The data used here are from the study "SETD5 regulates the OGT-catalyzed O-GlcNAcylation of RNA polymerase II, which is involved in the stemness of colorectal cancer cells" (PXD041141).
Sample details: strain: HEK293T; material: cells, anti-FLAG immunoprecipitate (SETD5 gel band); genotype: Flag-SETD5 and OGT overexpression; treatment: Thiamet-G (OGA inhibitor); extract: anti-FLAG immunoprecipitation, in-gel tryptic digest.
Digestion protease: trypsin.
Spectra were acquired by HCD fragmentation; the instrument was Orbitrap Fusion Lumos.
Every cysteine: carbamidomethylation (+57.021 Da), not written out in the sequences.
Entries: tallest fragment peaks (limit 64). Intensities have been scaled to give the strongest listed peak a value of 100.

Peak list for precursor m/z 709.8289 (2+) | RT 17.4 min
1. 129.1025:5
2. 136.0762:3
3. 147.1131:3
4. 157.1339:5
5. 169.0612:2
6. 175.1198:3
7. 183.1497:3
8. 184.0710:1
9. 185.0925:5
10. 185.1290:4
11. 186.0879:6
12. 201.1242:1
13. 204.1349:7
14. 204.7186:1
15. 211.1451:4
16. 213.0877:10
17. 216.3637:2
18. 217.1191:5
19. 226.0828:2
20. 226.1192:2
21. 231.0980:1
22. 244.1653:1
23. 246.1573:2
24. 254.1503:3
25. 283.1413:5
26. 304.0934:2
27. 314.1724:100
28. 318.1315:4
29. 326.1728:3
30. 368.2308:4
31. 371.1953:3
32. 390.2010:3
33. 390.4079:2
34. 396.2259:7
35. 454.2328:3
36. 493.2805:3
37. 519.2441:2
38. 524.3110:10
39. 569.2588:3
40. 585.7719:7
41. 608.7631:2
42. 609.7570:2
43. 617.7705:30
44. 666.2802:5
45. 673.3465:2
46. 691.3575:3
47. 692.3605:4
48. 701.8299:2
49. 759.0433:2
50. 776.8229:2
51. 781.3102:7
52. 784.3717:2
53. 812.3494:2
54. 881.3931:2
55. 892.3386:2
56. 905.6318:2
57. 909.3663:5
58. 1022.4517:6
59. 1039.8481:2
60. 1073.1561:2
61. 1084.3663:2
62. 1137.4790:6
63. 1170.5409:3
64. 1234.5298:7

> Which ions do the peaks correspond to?
147.1131: y1, 204.1349: y2, 390.2010: y4, 519.2441: y5, 666.2802: y6, 781.3102: y7, 909.3663: y8, 1022.4517: y9, 1137.4790: y10, 1234.5298: y11, 617.7705: y11^2, 185.1290: b2, 129.1025: y1-H2O, 892.3386: y8-NH3, 1170.5409: y11-CH4SO, 585.7719: y11-CH4SO^2, 608.7631: y11-H2O^2, 157.1339: a2, 326.1728: int(PDL), 454.2328: int(PDLQ), 569.2588: int(PDLQD)

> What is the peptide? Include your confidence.
LAPDLQDM(+15.99)EGEGK
Conf.: 0.99